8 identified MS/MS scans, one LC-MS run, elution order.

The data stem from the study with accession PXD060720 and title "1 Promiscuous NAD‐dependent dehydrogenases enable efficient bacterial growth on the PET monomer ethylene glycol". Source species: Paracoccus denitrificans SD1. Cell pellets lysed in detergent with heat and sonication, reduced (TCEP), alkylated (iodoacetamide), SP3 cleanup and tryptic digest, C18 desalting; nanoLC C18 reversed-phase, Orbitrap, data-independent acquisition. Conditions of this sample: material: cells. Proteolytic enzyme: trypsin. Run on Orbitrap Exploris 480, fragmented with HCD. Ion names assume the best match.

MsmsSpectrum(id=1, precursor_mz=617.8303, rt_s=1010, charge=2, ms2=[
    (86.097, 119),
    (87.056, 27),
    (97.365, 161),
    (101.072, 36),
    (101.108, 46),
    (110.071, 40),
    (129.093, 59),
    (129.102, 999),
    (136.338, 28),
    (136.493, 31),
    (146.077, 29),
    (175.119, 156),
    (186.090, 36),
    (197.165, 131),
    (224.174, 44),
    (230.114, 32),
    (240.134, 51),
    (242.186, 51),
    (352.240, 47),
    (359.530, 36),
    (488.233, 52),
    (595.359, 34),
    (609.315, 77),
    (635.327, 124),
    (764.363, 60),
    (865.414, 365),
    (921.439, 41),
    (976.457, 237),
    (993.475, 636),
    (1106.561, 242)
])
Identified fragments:
m/z 86.10: L/I immonium
m/z 87.06: N immonium
m/z 101.07: Q immonium
m/z 101.11: a1
m/z 175.12: y1
m/z 224.17: b2-H2O
m/z 230.11: internal-QT
m/z 242.19: b2
m/z 488.23: y8-H2O 2+
m/z 609.32: precursor-NH3 2+
m/z 635.33: y5
m/z 764.36: y6
m/z 865.41: y7
m/z 976.46: y8-NH3
m/z 993.48: y8
m/z 1106.56: y9
Proposed sequence: KIQTENQFAR - 0.99
Explained intensity: 57%
Bond coverage: 6 of 9
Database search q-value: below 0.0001
Neutral mass: 1233.646 Da

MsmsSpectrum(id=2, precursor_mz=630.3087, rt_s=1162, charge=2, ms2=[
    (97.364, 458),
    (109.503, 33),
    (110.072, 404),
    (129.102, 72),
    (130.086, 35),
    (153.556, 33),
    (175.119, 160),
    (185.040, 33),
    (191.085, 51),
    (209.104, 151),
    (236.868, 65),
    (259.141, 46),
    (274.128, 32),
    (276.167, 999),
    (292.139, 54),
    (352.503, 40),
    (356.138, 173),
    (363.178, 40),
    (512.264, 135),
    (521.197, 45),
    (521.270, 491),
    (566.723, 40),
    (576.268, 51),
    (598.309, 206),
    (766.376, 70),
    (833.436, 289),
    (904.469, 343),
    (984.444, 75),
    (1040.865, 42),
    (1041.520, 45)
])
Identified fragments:
m/z 110.07: H immonium
m/z 175.12: y1
m/z 191.09: a2
m/z 209.10: internal-AH
m/z 259.14: y2-NH3
m/z 276.17: y2
m/z 292.14: b3-CH4SO
m/z 356.14: b3
m/z 363.18: b4-CH4SO
m/z 512.26: y9-H2O 2+
m/z 521.27: y9 2+
m/z 598.31: precursor-CH4SO 2+
m/z 833.44: y7
m/z 904.47: y8
m/z 984.44: b9
Proposed sequence: M(+15.99)AHATEVLDTR - 0.98
Explained intensity: 77%
Bond coverage: 5 of 10
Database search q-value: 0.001
Neutral mass: 1258.603 Da

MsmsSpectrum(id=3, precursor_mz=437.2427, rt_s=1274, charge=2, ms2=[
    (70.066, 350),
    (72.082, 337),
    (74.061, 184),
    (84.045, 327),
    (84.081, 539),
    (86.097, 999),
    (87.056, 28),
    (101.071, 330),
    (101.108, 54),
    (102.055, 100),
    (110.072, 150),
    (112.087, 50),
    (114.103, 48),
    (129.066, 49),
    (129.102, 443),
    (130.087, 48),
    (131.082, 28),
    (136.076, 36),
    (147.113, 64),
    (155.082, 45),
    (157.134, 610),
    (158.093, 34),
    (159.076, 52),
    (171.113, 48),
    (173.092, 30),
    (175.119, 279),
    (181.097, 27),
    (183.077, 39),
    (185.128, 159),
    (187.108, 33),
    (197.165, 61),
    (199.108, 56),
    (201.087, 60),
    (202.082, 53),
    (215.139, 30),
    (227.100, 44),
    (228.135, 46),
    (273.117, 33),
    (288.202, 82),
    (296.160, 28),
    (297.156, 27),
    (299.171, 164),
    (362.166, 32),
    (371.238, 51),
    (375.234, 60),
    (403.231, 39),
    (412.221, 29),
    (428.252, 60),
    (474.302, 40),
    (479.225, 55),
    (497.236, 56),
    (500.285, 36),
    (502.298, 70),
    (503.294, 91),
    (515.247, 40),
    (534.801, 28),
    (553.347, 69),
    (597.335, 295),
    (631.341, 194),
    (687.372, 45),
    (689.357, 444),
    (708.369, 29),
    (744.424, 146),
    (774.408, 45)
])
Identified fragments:
m/z 74.06: T immonium
m/z 84.05: E-H2O immonium
m/z 86.10: L/I immonium
m/z 87.06: N immonium
m/z 102.06: E immonium
m/z 112.09: R-NH3 immonium
m/z 157.13: a2
m/z 158.09: y1-NH3
m/z 175.12: y1
m/z 185.13: b2
m/z 288.20: y2
m/z 503.29: y4
m/z 689.36: y6
Proposed sequence: ALGETNLR - 0.95
Explained intensity: 42%
Bond coverage: 4 of 7
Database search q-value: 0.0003
Neutral mass: 872.471 Da
Another precursor seems to contribute: KLEVIDR, charge 2, m/z 436.76; its peaks: y3 403.23, y4 502.30, y5 631.34, y6 744.42

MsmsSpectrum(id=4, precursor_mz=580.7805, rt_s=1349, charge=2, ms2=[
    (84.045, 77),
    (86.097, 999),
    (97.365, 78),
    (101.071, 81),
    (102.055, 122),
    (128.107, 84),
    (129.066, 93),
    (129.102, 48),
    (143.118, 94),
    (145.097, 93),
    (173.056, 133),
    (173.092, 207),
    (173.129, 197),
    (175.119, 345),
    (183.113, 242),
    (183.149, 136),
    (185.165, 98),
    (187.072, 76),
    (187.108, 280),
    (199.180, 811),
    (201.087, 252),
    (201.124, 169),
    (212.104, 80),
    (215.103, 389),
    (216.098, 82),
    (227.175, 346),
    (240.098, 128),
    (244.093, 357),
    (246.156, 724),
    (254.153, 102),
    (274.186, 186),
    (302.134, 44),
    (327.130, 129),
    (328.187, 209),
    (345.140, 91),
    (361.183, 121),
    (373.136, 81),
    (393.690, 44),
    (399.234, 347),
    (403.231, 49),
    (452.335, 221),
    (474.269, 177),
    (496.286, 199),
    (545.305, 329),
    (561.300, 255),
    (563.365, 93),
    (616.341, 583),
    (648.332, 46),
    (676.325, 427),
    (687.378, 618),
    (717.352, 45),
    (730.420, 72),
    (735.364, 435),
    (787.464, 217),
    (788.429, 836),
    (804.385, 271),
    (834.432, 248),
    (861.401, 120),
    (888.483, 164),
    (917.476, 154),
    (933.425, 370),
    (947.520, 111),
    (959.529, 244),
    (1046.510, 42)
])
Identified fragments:
m/z 84.05: E-H2O immonium
m/z 86.10: L/I immonium
m/z 102.06: E immonium
m/z 173.06: b2
m/z 175.12: y1
m/z 216.10: a3
m/z 244.09: b3
m/z 246.16: y2
m/z 302.13: internal-AET
m/z 345.14: a4
m/z 361.18: y3
m/z 373.14: b4
m/z 474.27: y4
m/z 545.31: y5
m/z 616.34: y6
m/z 687.38: y7
m/z 788.43: y8
m/z 917.48: y9
Proposed sequence: GDAETAAALDAR - 0.99
Explained intensity: 40%
Bond coverage: 10 of 11
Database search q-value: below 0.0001
Neutral mass: 1159.546 Da
Another precursor seems to contribute: LLEQDGTEVR, charge 2, m/z 580.30; its peaks: b2 227.18, y2 274.19, y3 403.23, y5 561.30, y6 676.33, y7 804.39, y8 933.43, y9 1046.51

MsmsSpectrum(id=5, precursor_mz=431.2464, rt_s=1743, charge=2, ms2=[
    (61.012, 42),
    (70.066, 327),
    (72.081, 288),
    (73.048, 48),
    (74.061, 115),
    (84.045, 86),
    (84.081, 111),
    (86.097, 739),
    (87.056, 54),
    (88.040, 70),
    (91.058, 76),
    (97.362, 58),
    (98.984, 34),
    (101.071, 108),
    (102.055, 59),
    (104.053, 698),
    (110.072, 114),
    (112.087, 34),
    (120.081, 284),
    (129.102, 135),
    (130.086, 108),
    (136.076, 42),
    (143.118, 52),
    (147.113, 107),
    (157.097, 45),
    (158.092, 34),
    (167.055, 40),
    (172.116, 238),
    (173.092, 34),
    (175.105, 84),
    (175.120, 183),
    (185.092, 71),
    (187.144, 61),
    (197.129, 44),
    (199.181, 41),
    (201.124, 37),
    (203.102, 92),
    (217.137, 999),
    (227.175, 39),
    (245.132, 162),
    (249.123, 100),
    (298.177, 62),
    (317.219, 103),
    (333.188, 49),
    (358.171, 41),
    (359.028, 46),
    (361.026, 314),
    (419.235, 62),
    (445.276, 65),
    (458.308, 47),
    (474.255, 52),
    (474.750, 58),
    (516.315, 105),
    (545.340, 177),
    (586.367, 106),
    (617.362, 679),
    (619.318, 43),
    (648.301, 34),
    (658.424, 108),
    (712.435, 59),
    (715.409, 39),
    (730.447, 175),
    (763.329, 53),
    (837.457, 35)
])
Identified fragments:
m/z 74.06: T immonium
m/z 84.05: Q-NH3 immonium
m/z 84.08: K-NH3 immonium
m/z 86.10: L/I immonium
m/z 101.07: Q immonium
m/z 104.05: M immonium
m/z 129.10: y1-H2O
m/z 130.09: y1-NH3
m/z 147.11: y1
m/z 173.09: internal-TA
m/z 217.14: a2
m/z 245.13: b2
m/z 317.22: y3
m/z 358.17: internal-TAQG
m/z 445.28: y4
m/z 516.32: y5
m/z 617.36: y6
m/z 712.44: y7-H2O
m/z 730.45: y7
Proposed sequence: MLTAQGLK - 0.99
Explained intensity: 54%
Bond coverage: 6 of 7
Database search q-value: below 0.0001
Neutral mass: 860.478 Da

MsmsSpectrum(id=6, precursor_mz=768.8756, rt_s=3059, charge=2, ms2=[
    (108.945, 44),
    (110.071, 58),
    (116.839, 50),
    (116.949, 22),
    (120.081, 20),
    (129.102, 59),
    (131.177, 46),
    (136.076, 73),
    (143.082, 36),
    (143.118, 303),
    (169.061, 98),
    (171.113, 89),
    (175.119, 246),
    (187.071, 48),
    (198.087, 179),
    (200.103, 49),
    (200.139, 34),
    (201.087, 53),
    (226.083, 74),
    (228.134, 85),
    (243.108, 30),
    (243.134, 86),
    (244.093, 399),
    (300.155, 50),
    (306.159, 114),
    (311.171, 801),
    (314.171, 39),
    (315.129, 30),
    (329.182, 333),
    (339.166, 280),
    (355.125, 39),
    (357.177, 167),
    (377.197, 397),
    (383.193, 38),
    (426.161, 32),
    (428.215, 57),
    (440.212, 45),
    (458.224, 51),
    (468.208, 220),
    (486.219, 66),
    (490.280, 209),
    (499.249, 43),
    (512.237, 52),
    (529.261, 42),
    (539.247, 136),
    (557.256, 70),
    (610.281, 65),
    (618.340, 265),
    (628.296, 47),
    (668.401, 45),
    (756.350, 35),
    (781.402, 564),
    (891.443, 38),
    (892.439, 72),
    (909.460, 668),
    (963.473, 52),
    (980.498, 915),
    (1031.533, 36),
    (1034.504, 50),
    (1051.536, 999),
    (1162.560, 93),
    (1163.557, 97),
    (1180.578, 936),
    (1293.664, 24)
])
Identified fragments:
m/z 136.08: Y immonium
m/z 143.08: internal-AA
m/z 143.12: internal-GI-CO
m/z 169.06: b2-H2O
m/z 171.11: internal-GI
m/z 175.12: y1
m/z 187.07: b2
m/z 200.10: internal-AQ
m/z 201.09: internal-EA
m/z 226.08: b3-H2O
m/z 228.13: internal-GGI
m/z 243.13: internal-IE
m/z 244.09: b3
m/z 300.16: internal-GIE
m/z 306.16: y2
m/z 314.17: internal-IEA
m/z 329.18: a4
m/z 339.17: b4-H2O
m/z 357.18: b4
m/z 377.20: y3
m/z 458.22: a5
m/z 468.21: b5-H2O
m/z 486.22: b5
m/z 490.28: y4
m/z 529.26: a6
m/z 539.25: b6-H2O
m/z 557.26: b6
m/z 610.28: b7-H2O
m/z 618.34: y5
m/z 628.30: b7
m/z 756.35: b8
m/z 781.40: y6
m/z 892.44: y7-NH3
m/z 909.46: y7
m/z 963.47: y8-NH3
m/z 980.50: y8
m/z 1034.50: y9-NH3
m/z 1051.54: y9
m/z 1162.56: y10-H2O
m/z 1163.56: y10-NH3
m/z 1180.58: y10
m/z 1293.66: y11
Proposed sequence: EGGIEAAQYQIAMR - 0.99
Explained intensity: 83%
Bond coverage: 12 of 13
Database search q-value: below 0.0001
Neutral mass: 1535.737 Da

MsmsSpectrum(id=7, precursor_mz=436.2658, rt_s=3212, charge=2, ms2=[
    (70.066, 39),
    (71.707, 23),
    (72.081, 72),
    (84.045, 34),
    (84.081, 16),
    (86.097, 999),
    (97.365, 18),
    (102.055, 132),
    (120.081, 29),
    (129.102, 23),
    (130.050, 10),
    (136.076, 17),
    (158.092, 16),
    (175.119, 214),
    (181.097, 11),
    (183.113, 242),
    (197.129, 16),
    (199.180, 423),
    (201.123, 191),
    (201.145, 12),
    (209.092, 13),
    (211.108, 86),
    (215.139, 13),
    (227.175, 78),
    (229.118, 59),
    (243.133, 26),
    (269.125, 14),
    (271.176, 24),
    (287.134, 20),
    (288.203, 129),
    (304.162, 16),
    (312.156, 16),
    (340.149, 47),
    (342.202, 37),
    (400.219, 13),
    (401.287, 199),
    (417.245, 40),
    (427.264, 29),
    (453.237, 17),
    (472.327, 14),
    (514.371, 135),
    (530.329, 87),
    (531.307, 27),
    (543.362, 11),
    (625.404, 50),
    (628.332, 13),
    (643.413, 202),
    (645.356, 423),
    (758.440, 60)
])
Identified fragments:
m/z 72.08: V immonium
m/z 84.05: E-H2O immonium
m/z 86.10: L/I immonium
m/z 102.06: a1
m/z 158.09: y1-NH3
m/z 175.12: y1
m/z 201.12: a2
m/z 211.11: b2-H2O
m/z 215.14: internal-EL-CO
m/z 229.12: b2
m/z 243.13: internal-EL
m/z 271.18: y2-NH3
m/z 288.20: y2
m/z 340.15: b3-H2O
m/z 401.29: y3
m/z 427.26: precursor-H2O 2+
m/z 453.24: b4-H2O
m/z 514.37: y4
m/z 625.40: y5-H2O
m/z 643.41: y5
Proposed sequence: EVELLIR - 0.99
Explained intensity: 60%
Bond coverage: 5 of 6
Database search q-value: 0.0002
Neutral mass: 870.517 Da
Another precursor seems to contribute: LIDLIER, charge 2, m/z 436.26; its peaks: b2 227.18, y2 304.16, b3 342.20, y3 417.25, y4 530.33, y5 645.36, y6 758.44

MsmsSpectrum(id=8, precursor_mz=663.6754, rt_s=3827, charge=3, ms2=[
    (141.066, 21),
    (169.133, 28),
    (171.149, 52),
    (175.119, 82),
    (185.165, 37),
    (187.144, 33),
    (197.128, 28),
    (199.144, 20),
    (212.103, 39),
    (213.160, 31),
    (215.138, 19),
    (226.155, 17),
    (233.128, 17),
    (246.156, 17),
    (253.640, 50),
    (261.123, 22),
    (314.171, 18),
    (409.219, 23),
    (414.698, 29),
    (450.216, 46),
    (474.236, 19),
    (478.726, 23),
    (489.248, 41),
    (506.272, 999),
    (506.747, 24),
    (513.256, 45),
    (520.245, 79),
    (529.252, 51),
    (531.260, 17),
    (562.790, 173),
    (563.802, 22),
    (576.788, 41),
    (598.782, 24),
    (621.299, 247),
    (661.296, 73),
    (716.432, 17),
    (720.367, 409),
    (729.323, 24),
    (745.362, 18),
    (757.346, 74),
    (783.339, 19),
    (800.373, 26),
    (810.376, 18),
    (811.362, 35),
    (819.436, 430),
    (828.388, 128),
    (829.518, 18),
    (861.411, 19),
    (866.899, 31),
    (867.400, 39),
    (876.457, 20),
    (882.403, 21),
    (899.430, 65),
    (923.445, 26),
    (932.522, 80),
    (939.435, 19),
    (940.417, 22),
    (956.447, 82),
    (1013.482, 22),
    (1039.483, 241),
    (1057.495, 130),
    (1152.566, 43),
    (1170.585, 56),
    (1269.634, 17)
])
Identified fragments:
m/z 169.13: a2
m/z 171.15: internal-VV-CO
m/z 175.12: y1
m/z 185.17: internal-IV-CO
m/z 187.14: internal-TI-CO
m/z 197.13: b2
m/z 199.14: internal-VV
m/z 213.16: internal-IV
m/z 215.14: internal-TI
m/z 233.13: internal-PY-CO
m/z 246.16: y2
m/z 253.64: y4 2+
m/z 261.12: internal-PY
m/z 314.17: internal-VVD
m/z 409.22: y3
m/z 474.24: b4
m/z 489.25: y4-NH3
m/z 506.27: y4
m/z 531.26: b5
m/z 621.30: y5
m/z 720.37: y6
m/z 757.35: b7
m/z 810.38: b8-H2O
m/z 811.36: b8-NH3
m/z 819.44: y7
m/z 828.39: b8
m/z 882.40: b9-NH3
m/z 899.43: b9
m/z 932.52: y8
m/z 956.45: b10
m/z 1039.48: b11-H2O
m/z 1057.50: b11
m/z 1152.57: b12-H2O
m/z 1170.59: b12
Proposed sequence: VPYNGPEAAGTIVVDPYAR - 0.95
Explained intensity: 78%
Bond coverage: 15 of 18
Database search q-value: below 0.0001
Neutral mass: 1988.004 Da